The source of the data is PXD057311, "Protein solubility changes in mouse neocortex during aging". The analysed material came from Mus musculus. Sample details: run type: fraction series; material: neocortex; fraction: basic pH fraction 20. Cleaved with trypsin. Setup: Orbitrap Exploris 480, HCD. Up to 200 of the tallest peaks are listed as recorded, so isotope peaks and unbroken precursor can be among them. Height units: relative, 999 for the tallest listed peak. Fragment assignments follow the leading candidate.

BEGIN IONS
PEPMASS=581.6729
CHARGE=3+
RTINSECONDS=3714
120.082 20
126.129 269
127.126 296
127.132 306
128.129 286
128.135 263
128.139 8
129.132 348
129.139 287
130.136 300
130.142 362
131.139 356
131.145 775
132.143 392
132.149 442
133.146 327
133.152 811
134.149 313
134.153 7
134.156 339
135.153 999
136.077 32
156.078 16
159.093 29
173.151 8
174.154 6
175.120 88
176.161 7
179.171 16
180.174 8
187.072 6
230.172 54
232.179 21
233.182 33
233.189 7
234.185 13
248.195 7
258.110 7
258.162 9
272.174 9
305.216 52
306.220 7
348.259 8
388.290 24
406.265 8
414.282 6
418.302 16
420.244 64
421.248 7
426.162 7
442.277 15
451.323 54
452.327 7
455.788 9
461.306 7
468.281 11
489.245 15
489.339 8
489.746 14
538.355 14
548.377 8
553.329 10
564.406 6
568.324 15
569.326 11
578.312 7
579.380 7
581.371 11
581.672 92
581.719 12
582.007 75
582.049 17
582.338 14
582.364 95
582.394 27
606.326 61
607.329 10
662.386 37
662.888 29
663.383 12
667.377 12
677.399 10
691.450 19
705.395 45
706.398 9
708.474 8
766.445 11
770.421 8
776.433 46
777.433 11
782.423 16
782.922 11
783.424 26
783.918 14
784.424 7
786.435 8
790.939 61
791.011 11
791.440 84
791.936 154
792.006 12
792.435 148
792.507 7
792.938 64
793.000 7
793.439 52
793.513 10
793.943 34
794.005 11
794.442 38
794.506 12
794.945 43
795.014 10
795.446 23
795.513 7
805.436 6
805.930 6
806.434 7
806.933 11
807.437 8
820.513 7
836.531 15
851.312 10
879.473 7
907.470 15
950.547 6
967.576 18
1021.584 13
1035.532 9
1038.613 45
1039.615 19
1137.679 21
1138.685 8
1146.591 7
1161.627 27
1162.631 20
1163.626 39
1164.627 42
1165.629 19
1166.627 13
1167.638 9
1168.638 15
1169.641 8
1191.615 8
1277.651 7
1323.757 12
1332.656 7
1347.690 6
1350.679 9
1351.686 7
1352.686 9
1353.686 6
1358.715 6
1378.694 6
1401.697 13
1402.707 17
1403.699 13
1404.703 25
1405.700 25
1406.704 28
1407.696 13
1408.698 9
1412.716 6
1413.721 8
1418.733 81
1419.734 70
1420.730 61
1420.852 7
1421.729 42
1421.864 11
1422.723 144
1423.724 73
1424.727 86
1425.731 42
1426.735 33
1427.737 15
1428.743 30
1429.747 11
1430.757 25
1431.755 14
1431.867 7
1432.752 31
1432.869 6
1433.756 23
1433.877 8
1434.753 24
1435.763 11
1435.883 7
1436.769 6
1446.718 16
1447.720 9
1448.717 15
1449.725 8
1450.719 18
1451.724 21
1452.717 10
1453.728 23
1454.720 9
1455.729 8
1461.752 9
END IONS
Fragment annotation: 126.129: reporter, 127.126: reporter, 127.132: reporter, 128.129: reporter, 128.135: reporter, 128.139: reporter, 129.132: reporter, 129.139: reporter, 130.136: reporter, 130.142: reporter, 131.139: reporter, 131.145: reporter, 132.143: reporter, 132.149: reporter, 133.146: reporter, 133.152: reporter, 134.149: reporter, 134.153: reporter, 134.156: reporter, 135.153: reporter, 159.093: immonium W, 175.120: y1+, 305.216: tag ion, 306.220: tag ion M+1, 420.244: b1+, 421.248: b1+ M+1, 581.672: precursor+++, 582.007: precursor+++ M+1, 582.338: precursor+++ M+2, 606.326: b2+, 607.329: b2+ M+1, 662.386: y8++, 662.888: y8++ M+1, 677.399: a3+, 691.450: y3-NH3+, 705.395: b3+, 706.398: b3+ M+1, 708.474: y3+, 776.433: b4+, 777.433: b4+ M+1, 836.531: y4+, 879.473: a5+, 907.470: b5+, 950.547: y5-NH3+, 967.576: y5+, 1021.584: y6-NH3+, 1035.532: b6+, 1038.613: y6+, 1039.615: y6+ M+1, 1137.679: y7+, 1138.685: y7+ M+1, 1323.757: y8+
Top hit: (tmtpro)-DWVAMQTK(tmtpro)R
Confidence: secure
PTMs: a TMTpro tag on the N-terminus and a TMTpro tag on K8 | Calculated monoisotopic mass: 1741.9795 Da | Mass error: +10.0 ppm | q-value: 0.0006 | Protein: Cytochrome c oxidase subunit 4 isoform 1, mitochondrial (Cox4i1, P19783) | Position in protein: 136-144 | Species: Mus musculus | Neutral mass: 1741.997 Da